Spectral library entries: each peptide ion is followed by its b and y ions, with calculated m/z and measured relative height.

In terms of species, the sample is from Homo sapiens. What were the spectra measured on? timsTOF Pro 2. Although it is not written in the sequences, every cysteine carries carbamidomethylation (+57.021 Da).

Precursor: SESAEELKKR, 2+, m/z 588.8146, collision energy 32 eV
544.393	62	y4
673.436	58	y5
802.478	82	y6
873.515	39	y7
960.547	100	y8

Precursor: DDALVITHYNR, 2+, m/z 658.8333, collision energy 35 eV
231.061	89	b2
302.098	51	b3
415.182	97	b4
452.225	40	y3
514.251	80	b5
589.284	66	y4
627.335	84	b6
690.332	100	y5
728.383	99	b7
803.416	85	y6
865.441	49	b8
902.484	45	y7
1015.568	77	y8
1086.605	62	y9

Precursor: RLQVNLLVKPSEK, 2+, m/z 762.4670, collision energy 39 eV
460.240	18	y4
588.335	100	y5
687.404	47	y6
724.446	48	b6
837.531	87	b7
1064.694	86	b9

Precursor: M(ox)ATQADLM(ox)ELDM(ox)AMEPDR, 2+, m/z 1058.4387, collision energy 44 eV
320.127	100	b3
448.186	59	b4
1023.412	71	b9
1369.543	60	y11
1398.559	58	b12
1668.691	5	y14

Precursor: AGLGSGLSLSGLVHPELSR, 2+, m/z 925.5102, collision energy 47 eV
262.151	21	y2
375.235	20	y3
386.203	13	b5
443.225	23	b6
556.309	69	b7
601.330	100	y5
643.341	52	b8
738.389	82	y6
756.425	16	b9
837.458	28	y7
843.457	18	b10
900.479	53	b11
950.542	16	y8
1007.563	28	y9
1013.563	19	b12
1094.595	65	y10
1112.631	17	b13
1207.679	41	y11
1249.690	25	b14
1294.711	20	y12
1407.795	25	y13
1464.817	26	y14
1475.785	19	b16
1551.849	23	y15

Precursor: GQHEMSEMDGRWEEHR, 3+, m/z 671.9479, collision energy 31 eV
312.178	72	y2
452.189	100	b4
756.342	95	y5
799.304	59	b7
846.349	89	y13++
914.878	85	y14++
920.362	90	b15++

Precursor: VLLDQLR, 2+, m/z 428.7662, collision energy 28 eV
213.160	24	b2
288.203	18	y2
416.262	36	y3
441.271	16	b4
531.289	66	y4
644.373	100	y5
757.457	30	y6

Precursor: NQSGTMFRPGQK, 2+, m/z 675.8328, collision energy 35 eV
330.141	56	b3
332.193	6	y3
429.246	99	y4
488.210	100	b5
863.456	63	y7
922.420	65	b8
1021.525	32	y9
1108.557	59	y10

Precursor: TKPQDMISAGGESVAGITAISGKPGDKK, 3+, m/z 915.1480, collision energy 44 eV
275.208	100	y2
327.203	66	b3
390.235	54	y3
455.261	26	b4
544.309	65	y5
551.317	77	y11++
570.288	41	b5
651.803	87	b13++
672.404	49	y6
721.422	79	y15++
729.425	63	y7
764.938	83	y16++
765.367	56	b16++
816.457	82	y8
922.000	41	y20++
929.541	40	y9
964.493	58	b20++
965.516	67	y21++
1000.579	64	y10
1086.525	40	b11
1101.626	54	y11
1209.121	55	y25++
1235.118	32	b26++
1257.647	60	y26++
1271.732	44	y13
1342.769	74	y14

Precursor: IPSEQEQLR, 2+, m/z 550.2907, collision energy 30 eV
416.262	18	y3
545.304	35	y4
555.277	21	b5
673.363	25	y5
802.405	23	y6
889.437	100	y7
986.490	63	y8

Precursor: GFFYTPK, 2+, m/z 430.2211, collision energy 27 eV
244.166	44	y2
345.213	89	y3
352.166	27	b3
508.277	47	y4
655.345	100	y5

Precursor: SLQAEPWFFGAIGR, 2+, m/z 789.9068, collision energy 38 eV
232.140	46	y2
329.182	55	b3
400.219	49	b4
416.262	43	y4
473.283	24	y5
529.262	28	b5
620.352	34	y6
626.314	100	b6
767.420	23	y7
812.394	54	b7
953.499	22	y8
959.462	22	b8
1050.552	68	y9
1163.552	18	b10
1179.595	34	y10
1250.632	19	y11

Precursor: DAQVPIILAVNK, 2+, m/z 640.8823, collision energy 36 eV
315.130	100	b3
431.261	59	y4
544.345	31	y5
657.429	33	y6
770.513	14	y7
867.566	59	y8
966.635	16	y9

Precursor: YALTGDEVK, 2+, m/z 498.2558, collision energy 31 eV
235.108	9	b2
246.181	36	y2
375.224	28	y3
490.251	19	y4
547.272	42	y5
648.320	81	y6
761.404	100	y7
832.441	53	y8